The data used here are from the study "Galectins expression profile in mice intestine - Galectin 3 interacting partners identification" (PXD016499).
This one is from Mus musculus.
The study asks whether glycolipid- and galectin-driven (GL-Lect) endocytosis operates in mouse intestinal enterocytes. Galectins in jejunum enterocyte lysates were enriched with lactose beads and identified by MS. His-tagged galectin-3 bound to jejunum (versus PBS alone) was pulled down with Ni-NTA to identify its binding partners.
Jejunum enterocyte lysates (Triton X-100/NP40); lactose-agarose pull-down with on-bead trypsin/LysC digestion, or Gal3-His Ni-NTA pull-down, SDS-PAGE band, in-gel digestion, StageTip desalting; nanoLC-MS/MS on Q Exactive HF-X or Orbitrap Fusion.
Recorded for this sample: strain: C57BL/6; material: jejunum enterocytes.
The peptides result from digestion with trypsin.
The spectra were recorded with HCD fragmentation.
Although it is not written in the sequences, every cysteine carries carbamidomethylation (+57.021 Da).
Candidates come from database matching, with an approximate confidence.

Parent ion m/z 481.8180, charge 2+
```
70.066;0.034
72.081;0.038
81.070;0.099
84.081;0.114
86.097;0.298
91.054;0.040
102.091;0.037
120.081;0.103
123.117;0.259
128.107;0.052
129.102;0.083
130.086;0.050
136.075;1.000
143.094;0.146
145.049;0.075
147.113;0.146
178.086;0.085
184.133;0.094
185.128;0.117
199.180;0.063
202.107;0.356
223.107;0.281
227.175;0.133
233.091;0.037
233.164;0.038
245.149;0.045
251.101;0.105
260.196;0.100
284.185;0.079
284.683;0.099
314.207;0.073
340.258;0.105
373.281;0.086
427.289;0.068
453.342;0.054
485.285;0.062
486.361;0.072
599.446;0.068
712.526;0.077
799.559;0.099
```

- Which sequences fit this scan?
  YSLLLLLK
Chance of being right: 99%

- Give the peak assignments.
  84.081 [immonium K-NH3]; 86.097 [immonium L/I]; 129.102 [y1-H2O]; 130.086 [y1-NH3]; 136.075 [immonium Y]; 147.113 [y1]; 199.180 [int(LL-CO)]; 223.107 [a2]; 227.175 [int(LL)]; 233.091 [b2-H2O]; 251.101 [b2]; 260.196 [y2]; 314.207 [int(SLL)]; 340.258 [int(LLL)]; 373.281 [y3]; 427.289 [int(SLLL)]; 453.342 [int(LLLL)]; 486.361 [y4]; 599.446 [y5]; 712.526 [y6]; 799.559 [y7]